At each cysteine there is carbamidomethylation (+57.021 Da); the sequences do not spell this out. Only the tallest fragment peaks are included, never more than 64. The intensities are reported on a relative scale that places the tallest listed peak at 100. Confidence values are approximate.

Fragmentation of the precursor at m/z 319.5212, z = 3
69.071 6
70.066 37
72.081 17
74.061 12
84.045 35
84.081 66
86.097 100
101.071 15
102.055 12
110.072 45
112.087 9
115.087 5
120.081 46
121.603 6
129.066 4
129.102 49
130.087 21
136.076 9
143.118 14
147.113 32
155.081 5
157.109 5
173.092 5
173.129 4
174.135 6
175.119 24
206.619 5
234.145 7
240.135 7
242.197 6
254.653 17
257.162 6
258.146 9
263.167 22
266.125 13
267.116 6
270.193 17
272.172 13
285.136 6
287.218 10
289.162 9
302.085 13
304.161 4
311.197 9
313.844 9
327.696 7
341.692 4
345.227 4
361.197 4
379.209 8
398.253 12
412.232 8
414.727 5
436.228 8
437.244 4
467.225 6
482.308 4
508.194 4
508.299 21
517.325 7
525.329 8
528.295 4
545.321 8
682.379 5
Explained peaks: 147.11 [y1], 74.06 [y1(2+)], 412.23 [y3], 206.62 [y3(2+)], 270.19 [b2], 398.25 [b3], 545.32 [b4], 682.38 [b5], 341.69 [b5(2+)], 129.10 [y1-H2O], 130.09 [y1-NH3], 257.16 [y2-H2O], 258.15 [y2-NH3], 528.30 [b4-NH3], 242.20 [a2], 517.33 [a4], 313.84 [prec-NH3(3+)], 84.05 [immonium Q-NH3], 84.08 [immonium K-NH3], 86.10 [immonium L/I], 101.07 [immonium Q], 110.07 [immonium H], 112.09 [immonium R-NH3], 120.08 [immonium F]
Interpretation: RLQFHQK, probability 0.98
Calculated monoisotopic mass: 955.5352 Da | Error: +6.9 ppm | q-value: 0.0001 | Species: Homo sapiens | Stretches of unproven order: R1-L2

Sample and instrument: Sample: Homo sapiens. Conditions of this sample: material: anti-Flag immunoprecipitate from whole-cell lysate; extract: Flag affinity pull-down, SDS-PAGE gel bands. Peptides were generated by digestion with trypsin. The peptide ions were fragmented by HCD; the mass spectrometer was Q Exactive HF.